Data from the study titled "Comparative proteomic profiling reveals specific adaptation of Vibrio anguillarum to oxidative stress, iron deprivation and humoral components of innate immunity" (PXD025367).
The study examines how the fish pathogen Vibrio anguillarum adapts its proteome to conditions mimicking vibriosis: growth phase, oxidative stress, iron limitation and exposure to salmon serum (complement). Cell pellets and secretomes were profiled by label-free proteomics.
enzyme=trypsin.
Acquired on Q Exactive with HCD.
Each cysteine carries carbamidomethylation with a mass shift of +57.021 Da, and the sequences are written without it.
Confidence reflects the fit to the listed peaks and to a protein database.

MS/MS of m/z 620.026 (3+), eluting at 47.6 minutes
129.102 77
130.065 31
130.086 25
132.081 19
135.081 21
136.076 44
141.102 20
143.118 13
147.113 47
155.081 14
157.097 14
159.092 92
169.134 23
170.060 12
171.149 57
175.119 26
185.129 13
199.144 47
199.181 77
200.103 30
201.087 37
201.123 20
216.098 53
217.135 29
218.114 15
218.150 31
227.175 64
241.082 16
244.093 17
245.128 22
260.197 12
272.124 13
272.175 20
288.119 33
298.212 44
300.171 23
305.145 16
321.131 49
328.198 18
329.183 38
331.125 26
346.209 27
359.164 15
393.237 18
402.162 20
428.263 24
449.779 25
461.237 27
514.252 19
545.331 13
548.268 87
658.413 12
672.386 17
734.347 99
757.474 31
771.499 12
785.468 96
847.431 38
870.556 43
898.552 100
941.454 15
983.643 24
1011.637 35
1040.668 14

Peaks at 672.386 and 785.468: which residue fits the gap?
For a gap of 113.082, the match is leucine or isoleucine (L/I), with residue mass 113.084.

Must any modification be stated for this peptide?
No modifications to list.

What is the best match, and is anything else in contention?
SALRPFLIILWSDQAK
Chance of being right: 0.99

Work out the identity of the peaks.
y1-H2O = 129.102 | y1-NH3 = 130.086 | y1 = 147.113 | imm(W) = 159.092 | internal-AL = 185.129 | internal-LI-CO = 199.181 | internal-QA = 200.103 | y2-NH3 = 201.123 | internal-DQ-CO = 216.098 | internal-PF-CO = 217.135 | y2 = 218.150 | internal-LI = 227.175 | internal-DQ = 244.093 | internal-PF = 245.128 | internal-LW-CO = 272.175 | internal-LW = 300.171 | y3-H2O = 328.198 | y3-NH3 = 329.183 | internal-SDQ = 331.125 | y3 = 346.209 | y6-NH3++ = 359.164 | b7++ = 393.237 | internal-SDQA = 402.162 | b4 = 428.263 | b8++ = 449.779 | y4 = 461.237 | y5 = 548.268 | b6 = 672.386 | y6 = 734.347 | a7 = 757.474 | b7 = 785.468 | y7 = 847.431 | a8 = 870.556 | b8 = 898.552 | a9 = 983.643 | b9 = 1011.637

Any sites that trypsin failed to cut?
The peptide contains none.

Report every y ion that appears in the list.
y1, y2, y3, y4, y5, y6 and y7.

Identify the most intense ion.
The peak at m/z 898.552 belongs to b8, i.e. the first 8 residues (SALRPFLI), charge 1+.